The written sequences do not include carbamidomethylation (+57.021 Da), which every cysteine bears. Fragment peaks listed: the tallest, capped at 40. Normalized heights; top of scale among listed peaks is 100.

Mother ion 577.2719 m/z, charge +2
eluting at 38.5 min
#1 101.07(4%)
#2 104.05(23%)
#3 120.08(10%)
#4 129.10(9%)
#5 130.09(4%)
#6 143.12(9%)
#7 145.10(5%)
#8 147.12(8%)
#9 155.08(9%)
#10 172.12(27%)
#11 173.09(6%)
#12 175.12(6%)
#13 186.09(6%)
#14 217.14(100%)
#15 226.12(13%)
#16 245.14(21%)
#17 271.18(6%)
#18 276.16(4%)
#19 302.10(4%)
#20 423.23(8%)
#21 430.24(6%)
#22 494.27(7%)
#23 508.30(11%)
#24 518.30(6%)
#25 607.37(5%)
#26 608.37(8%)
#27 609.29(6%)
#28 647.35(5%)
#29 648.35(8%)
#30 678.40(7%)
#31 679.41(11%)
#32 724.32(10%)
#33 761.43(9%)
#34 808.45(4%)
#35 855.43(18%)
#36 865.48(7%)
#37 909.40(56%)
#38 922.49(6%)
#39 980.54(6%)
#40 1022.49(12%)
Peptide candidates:
- MLGQDDAFEK (confidence 0.99)
PTMs: none; Molecular formula: C49H76N12O18S; Theoretical neutral mass: 1152.5121 Da; Bond coverage: 8 of 9; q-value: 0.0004; Observed mass: 1152.529 Da
Marked peaks: 147.12 = y1, 276.16 = y2, 423.23 = y3, 494.27 = y4, 609.29 = y5, 724.32 = y6, 909.40 = y8, 1022.49 = y9, 245.14 = b2, 129.10 = y1-H2O, 130.09 = y1-NH3, 217.14 = a2, 186.09 = int(GQ), 302.10 = int(DDA), 101.07 = immonium Q, 104.05 = immonium M, 120.08 = immonium F

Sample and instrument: Experimental condition: material: bacterial cells; medium: meat simulation medium; time: exponential growth phase. The digest was prepared with trypsin. Spectra from Q Exactive HF-X, fragmentation method HCD.